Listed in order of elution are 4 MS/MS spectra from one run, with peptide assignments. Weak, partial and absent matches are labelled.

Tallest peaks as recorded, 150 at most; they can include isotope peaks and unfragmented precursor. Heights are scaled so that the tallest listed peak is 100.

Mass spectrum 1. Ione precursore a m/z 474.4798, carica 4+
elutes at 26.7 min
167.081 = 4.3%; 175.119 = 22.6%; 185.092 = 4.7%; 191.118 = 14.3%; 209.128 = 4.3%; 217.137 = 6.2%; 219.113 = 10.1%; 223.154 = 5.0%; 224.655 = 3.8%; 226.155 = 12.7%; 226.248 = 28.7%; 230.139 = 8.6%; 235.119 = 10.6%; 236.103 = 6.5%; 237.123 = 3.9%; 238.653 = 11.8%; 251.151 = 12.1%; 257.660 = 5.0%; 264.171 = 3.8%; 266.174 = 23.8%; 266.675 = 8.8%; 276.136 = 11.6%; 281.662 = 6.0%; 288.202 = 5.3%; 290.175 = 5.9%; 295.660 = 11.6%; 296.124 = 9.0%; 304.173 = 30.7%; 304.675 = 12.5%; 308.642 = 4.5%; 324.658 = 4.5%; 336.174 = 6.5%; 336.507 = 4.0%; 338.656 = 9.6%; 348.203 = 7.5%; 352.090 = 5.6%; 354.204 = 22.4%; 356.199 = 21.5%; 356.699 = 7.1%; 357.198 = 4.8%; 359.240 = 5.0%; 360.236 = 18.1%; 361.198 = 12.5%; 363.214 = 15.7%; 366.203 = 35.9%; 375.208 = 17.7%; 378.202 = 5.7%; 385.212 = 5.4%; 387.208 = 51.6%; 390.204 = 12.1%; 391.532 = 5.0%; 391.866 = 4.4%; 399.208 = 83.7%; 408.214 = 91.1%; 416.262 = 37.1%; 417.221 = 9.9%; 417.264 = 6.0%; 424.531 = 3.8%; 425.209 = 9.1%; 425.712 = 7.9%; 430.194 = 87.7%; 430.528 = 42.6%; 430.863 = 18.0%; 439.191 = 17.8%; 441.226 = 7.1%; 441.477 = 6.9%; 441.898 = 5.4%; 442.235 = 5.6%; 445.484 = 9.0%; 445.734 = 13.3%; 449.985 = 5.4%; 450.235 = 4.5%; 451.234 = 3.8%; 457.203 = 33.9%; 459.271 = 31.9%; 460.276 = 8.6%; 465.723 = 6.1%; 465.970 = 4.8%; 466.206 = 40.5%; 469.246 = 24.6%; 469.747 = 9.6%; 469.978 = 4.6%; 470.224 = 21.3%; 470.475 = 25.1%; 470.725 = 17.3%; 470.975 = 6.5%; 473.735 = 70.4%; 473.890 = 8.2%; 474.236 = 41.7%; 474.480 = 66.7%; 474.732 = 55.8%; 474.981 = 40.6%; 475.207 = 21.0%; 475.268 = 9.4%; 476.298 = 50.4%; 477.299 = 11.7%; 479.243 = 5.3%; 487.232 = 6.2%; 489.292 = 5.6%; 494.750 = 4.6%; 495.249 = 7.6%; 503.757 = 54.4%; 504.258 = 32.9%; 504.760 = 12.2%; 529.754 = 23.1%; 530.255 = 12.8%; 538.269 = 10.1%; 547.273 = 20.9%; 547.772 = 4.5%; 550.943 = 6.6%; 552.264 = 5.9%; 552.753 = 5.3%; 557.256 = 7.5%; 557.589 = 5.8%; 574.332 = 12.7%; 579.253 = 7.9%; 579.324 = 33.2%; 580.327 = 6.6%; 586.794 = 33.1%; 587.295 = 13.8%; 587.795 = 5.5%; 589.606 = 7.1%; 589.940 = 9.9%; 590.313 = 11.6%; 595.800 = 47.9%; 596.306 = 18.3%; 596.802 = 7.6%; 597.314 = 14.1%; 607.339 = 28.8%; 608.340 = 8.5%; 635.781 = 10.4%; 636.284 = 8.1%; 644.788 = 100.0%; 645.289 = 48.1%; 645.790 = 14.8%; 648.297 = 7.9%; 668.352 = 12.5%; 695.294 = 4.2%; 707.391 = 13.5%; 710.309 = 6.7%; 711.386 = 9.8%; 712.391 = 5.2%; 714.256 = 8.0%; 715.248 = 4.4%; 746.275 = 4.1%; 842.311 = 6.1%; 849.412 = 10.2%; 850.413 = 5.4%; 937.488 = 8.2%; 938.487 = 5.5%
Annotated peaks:
- y11++, 644.79
- y11+++, 430.19
- prec++++, 474.48
- prec++++ iso1, 474.73
- y9-H3PO4++, 503.76
- b7-H2O++, 387.21
- b4+, 476.30
- y11++ iso1, 645.29
- y11-H3PO4++, 595.80
- y11+++ iso1, 430.53
- prec++++ iso2, 474.98
- y9-H3PO4++ iso1, 504.26
- b4-NH3+, 459.27
- b5++, 304.17
- b5+, 607.34
- prec-NH3++++ iso1, 470.48
- y8++, 469.25
- y1+, 175.12
- y6++, 356.20
- prec-NH3++++, 470.22
- y10-H3PO4++, 547.27
- y11-H3PO4++ iso1, 596.31
- y3+, 360.24
- y11+++ iso2, 430.86
- prec-NH3++++ iso2, 470.73
- b3+, 363.21
- y11++ iso2, 645.79
- b2+, 226.16
- y5+, 574.33
- b5++ iso1, 304.68
- y9-H3PO4++ iso2, 504.76
- internal HL, 251.15
- b4++, 238.65
- b4+ iso1, 477.30
- b5-NH3++, 295.66
- b5-NH3+, 590.31
- internal PH, 235.12
- y11-H2O++, 635.78
- y15+++ iso1, 589.94
- y6+, 711.39
- y8++ iso1, 469.75
- b4-NH3++, 230.14
- b4-NH3+ iso1, 460.28
- b5+ iso1, 608.34
- y8+, 937.49
- y11-H2O++ iso1, 636.28
- y11-H3PO4++ iso2, 596.80
- internal PHL, 348.20
- y14+++, 557.26
- y6++ iso1, 356.70
- y15+++, 589.61
- y12++, 710.31
- prec-NH3++++ iso3, 470.98
- y14+++ iso1, 557.59
- internal PSS(+79.97), 352.09
- y8+ iso1, 938.49
- prec-H3PO4++++, 449.99
- internal PHLM, 479.24
- y6+ iso1, 712.39
- internal HL-CO, 223.15
- y6++ iso2, 357.20
- internal PS, 185.09
- prec-H2O++++, 469.98
- y10-H3PO4++ iso1, 547.77
- prec-H3PO4++++ iso1, 450.24
- internal PSS(+79.97)PEH, 715.25
- internal PS-H2O, 167.08
- b2-NH3+, 209.13
Putative peptide: KPHLMPSS(+79.97)PEHVDGKR
Reliability: 95%
Precursor neutral mass: 1893.890 Da

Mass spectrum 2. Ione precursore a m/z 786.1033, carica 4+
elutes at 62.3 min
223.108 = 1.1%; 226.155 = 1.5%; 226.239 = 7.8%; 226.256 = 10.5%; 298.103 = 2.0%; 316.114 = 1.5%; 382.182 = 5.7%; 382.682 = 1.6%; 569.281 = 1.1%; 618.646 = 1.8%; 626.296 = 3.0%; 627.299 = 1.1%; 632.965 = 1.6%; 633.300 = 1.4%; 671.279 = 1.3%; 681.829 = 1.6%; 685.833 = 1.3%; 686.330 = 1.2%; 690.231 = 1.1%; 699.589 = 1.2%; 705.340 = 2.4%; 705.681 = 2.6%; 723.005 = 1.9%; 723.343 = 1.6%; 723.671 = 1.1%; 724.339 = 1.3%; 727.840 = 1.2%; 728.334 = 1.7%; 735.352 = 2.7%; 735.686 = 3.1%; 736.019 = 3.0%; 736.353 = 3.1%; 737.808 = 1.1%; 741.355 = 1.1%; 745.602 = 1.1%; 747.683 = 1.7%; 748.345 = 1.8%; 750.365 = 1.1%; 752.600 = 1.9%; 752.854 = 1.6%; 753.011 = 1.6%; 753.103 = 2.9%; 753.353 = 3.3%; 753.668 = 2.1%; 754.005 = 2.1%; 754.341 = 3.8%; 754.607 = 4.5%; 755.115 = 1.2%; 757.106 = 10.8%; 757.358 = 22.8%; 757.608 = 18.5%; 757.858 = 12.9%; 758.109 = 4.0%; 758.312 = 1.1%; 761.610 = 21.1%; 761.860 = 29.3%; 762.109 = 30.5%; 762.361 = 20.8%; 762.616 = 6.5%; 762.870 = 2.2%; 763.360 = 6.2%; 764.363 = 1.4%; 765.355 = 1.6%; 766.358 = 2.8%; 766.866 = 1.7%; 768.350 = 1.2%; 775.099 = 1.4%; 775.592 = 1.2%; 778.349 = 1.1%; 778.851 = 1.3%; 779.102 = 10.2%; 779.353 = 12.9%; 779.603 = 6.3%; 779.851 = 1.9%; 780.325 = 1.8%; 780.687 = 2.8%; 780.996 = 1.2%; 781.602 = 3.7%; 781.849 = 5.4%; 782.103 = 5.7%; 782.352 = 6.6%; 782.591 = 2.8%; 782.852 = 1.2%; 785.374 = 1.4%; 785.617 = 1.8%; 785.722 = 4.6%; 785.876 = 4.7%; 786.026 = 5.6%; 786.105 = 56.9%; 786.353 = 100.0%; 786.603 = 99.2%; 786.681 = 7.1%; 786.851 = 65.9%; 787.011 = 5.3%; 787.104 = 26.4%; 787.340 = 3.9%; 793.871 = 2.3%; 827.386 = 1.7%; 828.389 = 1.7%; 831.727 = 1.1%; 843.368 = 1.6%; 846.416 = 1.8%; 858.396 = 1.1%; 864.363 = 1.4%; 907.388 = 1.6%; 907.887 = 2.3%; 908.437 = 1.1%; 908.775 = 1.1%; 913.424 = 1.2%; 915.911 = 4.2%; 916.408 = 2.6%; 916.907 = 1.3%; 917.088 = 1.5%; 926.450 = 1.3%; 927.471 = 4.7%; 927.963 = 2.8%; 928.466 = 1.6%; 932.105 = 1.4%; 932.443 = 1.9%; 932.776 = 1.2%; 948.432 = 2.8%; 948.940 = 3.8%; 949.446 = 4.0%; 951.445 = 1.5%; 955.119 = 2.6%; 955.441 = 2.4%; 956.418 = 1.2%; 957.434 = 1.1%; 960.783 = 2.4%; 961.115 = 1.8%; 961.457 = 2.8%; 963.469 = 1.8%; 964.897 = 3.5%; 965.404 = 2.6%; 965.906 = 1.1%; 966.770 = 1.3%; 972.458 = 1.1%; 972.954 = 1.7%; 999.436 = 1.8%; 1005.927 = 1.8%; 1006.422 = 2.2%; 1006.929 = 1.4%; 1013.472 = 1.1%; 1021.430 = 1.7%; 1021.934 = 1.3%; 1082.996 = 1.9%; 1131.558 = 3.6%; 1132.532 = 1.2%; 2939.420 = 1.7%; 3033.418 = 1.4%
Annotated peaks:
- prec++++ iso1, 786.35
- prec++++ iso2, 786.60
- prec++++ iso3, 786.85
- prec++++, 786.11
- prec-H3PO4++++ iso2, 762.11
- prec-H3PO4++++ iso1, 761.86
- prec-H3PO4++++, 761.61
- prec-H3PO4++++ iso3, 762.36
- prec-NH3++++ iso2, 782.35
- y6++, 382.18
- prec-NH3++++ iso1, 782.10
- prec-NH3++++, 781.85
- y16++ iso1, 949.45
- y16++, 948.94
- prec-H2O++++, 781.60
- y10+, 1131.56
- y5+, 626.30
- b17++ iso1, 1006.42
- b17++, 1005.93
- y8+, 963.47
- y14++, 827.39
- y6++ iso1, 382.68
- y16+++, 632.97
- y24++++, 681.83
- y16+++ iso1, 633.30
- b17++ iso2, 1006.93
- y12-NH3++, 685.83
- y12-NH3++ iso1, 686.33
- y4+, 569.28
- y17++, 1013.47
- y5+ iso1, 627.30
- b6+, 758.31
Putative peptide: YS(+79.97)SLRAPSSSEGWEHQQPATVHGYQMK
Reliability: 35%
Alternatives: YSS(+79.97)LRAPSSSEGWEHQQPATVHGYQMK - 20%; YSSLRAPS(+79.97)SSEGWEHQQPATVHGYQMK - 10%; Y(+79.97)SSLRAPSSSEGWEHQQPATVHGYQMK - 10%
Precursor neutral mass: 3140.384 Da

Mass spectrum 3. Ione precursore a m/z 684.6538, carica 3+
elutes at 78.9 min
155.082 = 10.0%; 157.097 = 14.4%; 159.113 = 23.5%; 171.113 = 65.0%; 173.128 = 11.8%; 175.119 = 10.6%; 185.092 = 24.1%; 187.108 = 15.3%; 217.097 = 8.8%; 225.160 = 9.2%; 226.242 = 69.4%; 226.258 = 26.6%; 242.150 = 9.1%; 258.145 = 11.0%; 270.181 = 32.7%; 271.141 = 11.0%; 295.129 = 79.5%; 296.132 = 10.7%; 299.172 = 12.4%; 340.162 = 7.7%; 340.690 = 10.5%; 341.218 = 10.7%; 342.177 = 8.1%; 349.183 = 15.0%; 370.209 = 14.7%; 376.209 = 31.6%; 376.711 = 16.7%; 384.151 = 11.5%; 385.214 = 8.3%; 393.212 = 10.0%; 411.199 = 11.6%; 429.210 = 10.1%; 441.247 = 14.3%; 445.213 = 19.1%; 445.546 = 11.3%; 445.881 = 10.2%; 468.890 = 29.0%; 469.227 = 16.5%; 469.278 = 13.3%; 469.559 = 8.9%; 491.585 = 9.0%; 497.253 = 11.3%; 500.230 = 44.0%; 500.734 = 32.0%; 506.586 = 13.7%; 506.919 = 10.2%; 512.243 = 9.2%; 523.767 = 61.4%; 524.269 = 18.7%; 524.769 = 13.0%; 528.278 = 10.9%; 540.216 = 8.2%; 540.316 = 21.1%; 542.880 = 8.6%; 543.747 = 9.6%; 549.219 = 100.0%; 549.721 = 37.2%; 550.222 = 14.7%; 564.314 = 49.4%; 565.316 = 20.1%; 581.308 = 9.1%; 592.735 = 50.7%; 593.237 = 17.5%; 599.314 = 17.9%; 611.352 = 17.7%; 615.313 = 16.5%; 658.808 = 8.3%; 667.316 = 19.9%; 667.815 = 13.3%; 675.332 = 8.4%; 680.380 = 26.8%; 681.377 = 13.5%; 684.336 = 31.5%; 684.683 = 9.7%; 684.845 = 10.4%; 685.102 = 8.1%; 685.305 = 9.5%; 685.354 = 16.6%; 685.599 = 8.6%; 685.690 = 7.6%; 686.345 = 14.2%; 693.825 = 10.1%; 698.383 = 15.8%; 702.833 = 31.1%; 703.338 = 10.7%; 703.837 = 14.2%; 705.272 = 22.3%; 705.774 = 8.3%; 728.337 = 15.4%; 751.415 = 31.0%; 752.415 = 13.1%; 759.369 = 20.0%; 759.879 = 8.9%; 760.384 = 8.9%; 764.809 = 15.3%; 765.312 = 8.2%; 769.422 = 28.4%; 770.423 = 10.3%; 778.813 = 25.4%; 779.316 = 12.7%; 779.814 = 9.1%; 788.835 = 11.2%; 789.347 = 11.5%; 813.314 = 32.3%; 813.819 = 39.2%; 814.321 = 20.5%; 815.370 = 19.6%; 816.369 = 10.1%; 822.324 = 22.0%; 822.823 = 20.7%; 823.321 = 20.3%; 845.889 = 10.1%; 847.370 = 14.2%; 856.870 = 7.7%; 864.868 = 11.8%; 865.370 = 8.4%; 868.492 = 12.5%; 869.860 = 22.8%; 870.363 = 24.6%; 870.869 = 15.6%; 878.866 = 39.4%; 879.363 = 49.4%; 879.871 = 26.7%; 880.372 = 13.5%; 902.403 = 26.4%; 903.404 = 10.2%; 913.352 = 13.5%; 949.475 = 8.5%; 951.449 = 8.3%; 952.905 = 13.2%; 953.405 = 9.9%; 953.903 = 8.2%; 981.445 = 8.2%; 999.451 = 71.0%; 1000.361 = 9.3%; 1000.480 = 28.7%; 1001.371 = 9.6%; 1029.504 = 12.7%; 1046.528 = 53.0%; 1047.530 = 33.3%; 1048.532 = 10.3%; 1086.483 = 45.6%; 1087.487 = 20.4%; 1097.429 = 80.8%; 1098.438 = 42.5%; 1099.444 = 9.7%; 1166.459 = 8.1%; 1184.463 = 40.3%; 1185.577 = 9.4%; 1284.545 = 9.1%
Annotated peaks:
- y9++, 549.22
- y9+, 1097.43
- y9-H3PO4+, 999.45
- b2+, 171.11
- y10++, 592.74
- y10-H3PO4+, 1086.48
- y9-H3PO4++, 500.23
- y9+ iso1, 1098.44
- y10+, 1184.46
- y9++ iso1, 549.72
- b3+, 270.18
- y9-H3PO4++ iso1, 500.73
- b10-H2O+, 751.42
- b10+, 769.42
- y8-H3PO4+, 902.40
- b7+, 540.32
- y10-H3PO4+ iso1, 1087.49
- y7-H3PO4+, 815.37
- b8+, 611.35
- y10++ iso1, 593.24
- b9+, 698.38
- y6-H3PO4+, 728.34
- y3+, 349.18
- y9++ iso2, 550.22
- y17-H2O++, 847.37
- y7+, 913.35
- b6+, 469.28
- b10-H2O+ iso1, 752.42
- b11+, 868.49
- internal AVAG, 299.17
- internal AGAA, 271.14
- internal SAV, 258.15
- b4+, 341.22
- y1+, 175.12
- b10+ iso1, 770.42
- y8-H3PO4+ iso1, 903.40
- y7-H3PO4+ iso1, 816.37
- y9+ iso2, 1099.44
- y10-H3PO4++, 543.75
- y4+, 512.24
- internal AVA, 242.15
- y9-H2O++, 540.22
- y10-H2O+, 1166.46
Putative peptide: VAVAGAAASAVSPSSFS(+79.97)YSSR
Reliability: 95%
Precursor neutral mass: 2050.940 Da

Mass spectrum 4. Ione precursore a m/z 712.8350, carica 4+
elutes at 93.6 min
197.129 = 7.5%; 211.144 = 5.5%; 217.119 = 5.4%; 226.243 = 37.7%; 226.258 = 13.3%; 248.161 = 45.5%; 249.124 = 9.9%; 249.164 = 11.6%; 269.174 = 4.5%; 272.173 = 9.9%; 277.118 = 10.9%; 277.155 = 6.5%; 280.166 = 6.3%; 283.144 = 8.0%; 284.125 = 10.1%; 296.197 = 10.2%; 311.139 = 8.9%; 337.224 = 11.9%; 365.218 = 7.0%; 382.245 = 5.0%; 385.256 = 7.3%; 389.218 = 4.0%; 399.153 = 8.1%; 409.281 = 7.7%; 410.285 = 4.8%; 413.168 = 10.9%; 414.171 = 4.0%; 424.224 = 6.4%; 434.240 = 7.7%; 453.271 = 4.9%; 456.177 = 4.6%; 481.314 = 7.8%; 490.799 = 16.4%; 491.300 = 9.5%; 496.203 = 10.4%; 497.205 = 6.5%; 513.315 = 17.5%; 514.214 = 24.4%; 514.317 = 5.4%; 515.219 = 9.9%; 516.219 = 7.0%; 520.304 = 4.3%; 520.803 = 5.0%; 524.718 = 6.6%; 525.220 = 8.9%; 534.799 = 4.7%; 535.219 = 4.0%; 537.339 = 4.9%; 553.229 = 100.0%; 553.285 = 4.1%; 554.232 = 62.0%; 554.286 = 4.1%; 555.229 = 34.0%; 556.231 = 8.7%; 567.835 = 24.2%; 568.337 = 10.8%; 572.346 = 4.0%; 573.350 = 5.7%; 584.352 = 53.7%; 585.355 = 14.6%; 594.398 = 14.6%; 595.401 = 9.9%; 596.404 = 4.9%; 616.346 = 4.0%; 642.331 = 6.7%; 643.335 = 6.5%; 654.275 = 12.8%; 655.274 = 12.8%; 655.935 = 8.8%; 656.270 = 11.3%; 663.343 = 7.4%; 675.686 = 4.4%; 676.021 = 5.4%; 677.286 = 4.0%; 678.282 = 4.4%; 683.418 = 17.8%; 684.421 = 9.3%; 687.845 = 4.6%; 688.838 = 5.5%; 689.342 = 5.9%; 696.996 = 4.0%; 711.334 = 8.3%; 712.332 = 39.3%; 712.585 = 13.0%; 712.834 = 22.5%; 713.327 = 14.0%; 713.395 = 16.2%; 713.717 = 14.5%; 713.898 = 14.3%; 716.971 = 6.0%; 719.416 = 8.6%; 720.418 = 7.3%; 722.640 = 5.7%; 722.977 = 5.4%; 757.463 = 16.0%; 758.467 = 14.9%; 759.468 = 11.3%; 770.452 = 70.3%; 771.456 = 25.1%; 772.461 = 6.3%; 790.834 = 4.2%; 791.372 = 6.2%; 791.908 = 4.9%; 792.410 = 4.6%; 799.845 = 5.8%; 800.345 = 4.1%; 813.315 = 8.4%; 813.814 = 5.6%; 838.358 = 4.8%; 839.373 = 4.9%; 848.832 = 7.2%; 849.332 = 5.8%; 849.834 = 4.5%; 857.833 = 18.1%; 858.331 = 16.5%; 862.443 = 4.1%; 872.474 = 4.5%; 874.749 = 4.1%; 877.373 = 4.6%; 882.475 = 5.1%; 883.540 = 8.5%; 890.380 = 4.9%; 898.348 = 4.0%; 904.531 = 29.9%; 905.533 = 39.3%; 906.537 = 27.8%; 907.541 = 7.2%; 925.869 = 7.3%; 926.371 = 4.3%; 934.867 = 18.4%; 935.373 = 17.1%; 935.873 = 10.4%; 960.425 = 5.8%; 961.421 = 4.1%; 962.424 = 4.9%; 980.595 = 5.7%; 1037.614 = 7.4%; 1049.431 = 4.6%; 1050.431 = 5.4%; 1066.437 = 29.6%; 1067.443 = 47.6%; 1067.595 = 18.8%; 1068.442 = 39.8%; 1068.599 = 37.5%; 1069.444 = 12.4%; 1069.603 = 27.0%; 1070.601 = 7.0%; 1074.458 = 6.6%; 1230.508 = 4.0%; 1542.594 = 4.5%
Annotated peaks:
- y7+, 770.45
- y5+, 584.35
- y7+ iso1, 771.46
- y11++, 567.84
- prec++++, 712.83
- b18++, 934.87
- b16++, 857.83
- y6+, 683.42
- y4+, 513.32
- b18++ iso1, 935.37
- b16++ iso1, 858.33
- y9++, 490.80
- y5+ iso1, 585.36
- b2+, 277.12
- y11++ iso1, 568.34
- b18++ iso2, 935.87
- y2+, 272.17
- a2+, 249.12
- y9++ iso1, 491.30
- y6+ iso1, 684.42
- y8+, 883.54
- b15-H2O++, 813.32
- y10+, 1037.61
- b18-H2O++, 925.87
- y3+, 385.26
- b16-H2O++, 848.83
- internal PGPI, 365.22
- b21-H2O++, 1074.46
- y7+ iso2, 772.46
- b16-H2O++ iso1, 849.33
- y9+, 980.60
- b15-H2O++ iso1, 813.81
- y4+ iso1, 514.32
- b16-H2O++ iso2, 849.83
- b18-H2O++ iso1, 926.37
Putative peptide: FEDQS(+79.97)ETSSSHGGITAPGPISVAQLPR
Reliability: 30%
Alternatives: FEDQSETS(+79.97)SSHGGITAPGPISVAQLPR - 15%; FEDQSETSS(+79.97)SHGGITAPGPISVAQLPR - 15%; FEDQSETSSS(+79.97)HGGITAPGPISVAQLPR - 10%
Precursor neutral mass: 2847.311 Da

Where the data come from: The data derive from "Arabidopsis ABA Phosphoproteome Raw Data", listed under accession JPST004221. The sample under study is from Arabidopsis thaliana. Sample conditions: strain: Col-0; genotype: wild type; material: shoot; treatment: abscisic acid (ABA); dose: 50 µM; time: 90 min; extract: phosphopeptide enrichment (HAMMOC). Cleaved with trypsin. The spectra come from Q Exactive, and fragmentation was by HCD.